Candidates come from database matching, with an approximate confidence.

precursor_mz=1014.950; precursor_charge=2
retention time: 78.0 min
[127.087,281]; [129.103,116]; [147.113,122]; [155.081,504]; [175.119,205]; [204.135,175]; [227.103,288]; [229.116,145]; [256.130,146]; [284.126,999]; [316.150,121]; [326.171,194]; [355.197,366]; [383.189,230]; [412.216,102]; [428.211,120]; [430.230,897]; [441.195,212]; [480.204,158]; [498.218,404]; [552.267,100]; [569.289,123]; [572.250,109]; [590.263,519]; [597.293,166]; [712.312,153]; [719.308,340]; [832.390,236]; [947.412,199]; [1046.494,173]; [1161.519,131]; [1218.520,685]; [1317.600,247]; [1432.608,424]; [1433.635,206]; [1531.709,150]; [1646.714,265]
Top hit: GPEVDVDVGDVDIEC[Carbamidomethyl]PEGK 90%
Monoisotopic mass: 2027.8994 Da
Bond coverage: 16 of 18
Organism: Rattus norvegicus
Measured neutral mass: 2027.885 Da
Peak assignments:
b_3	284.13
y_4	430.23
y_11	1218.52
y_5	590.26
b_2	155.08
y_13	1432.61
b_5	498.22
a_4	355.20
y_6	719.31
internal PE	227.10
a_2	127.09
y_15	1646.71
y_12	1317.60
y_7	832.39
b_4	383.19
internal PEVD	441.20
y_8	947.41
internal PEV	326.17
y_2	204.14
y_9	1046.49
b_6	597.29
b_5-18	480.20
b_7	712.31
y_14	1531.71
a_3	256.13
internal EV	229.12
y_10	1161.52
y_1	147.11
y_3-17	316.15
y_1-18	129.10
y_5-18	572.25
y_4-18	412.22

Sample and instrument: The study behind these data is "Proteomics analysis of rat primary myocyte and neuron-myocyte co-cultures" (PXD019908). The origin of the sample is Rattus norvegicus. Conditions of this sample: material: neonatal cardiomyocyte and sympathetic neuron co-culture cells; treatment: co-culture with sympathetic stellate neurons. Proteolysis: trypsin. Acquired on Q Exactive.